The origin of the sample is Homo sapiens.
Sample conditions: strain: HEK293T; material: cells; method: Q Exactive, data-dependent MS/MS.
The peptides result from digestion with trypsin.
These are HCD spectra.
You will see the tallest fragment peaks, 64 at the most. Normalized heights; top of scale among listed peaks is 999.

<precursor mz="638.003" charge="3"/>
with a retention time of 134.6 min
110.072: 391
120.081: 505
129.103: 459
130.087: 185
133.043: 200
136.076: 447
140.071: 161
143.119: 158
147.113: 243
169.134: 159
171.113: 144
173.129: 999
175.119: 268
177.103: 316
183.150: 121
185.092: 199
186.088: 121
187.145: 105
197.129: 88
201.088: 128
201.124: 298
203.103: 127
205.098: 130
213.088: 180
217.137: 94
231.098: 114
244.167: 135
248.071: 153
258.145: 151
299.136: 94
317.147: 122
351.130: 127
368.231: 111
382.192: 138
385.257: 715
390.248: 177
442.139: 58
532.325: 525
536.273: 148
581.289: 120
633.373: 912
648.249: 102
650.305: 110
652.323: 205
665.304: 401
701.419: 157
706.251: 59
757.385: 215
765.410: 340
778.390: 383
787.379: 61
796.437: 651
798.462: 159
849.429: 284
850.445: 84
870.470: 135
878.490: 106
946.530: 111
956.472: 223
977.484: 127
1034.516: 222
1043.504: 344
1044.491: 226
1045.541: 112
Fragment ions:
mz,ion
147.11,y1 +K
390.25,y3 +SR
665.30,y5 +C[Carbamidomethyl]D
778.39,y6 +L
849.43,y7 +A
977.48,y8 +Q
1034.52,y9 +G
382.19,b3 +LMH
581.29,b5 +QA
652.32,b6 +A
765.41,b7 +L
878.49,b8 +L
129.10,y1-H2O
130.09,y1-NH3
757.39,y14-NH3++
217.14,a2
110.07,Imm-H
133.04,Imm-C(cam)
Proposed sequence: LMHQAALLGQALC[Carbamidomethyl]DSRK (prob. 0.99)
Formula: C80H138N26O24S2; Theoretical neutral mass: 1910.9819 Da; Share of listed intensity explained: 29%; Order taken from the database: L1-H3, Q4-A5, C13-D14, S15-R16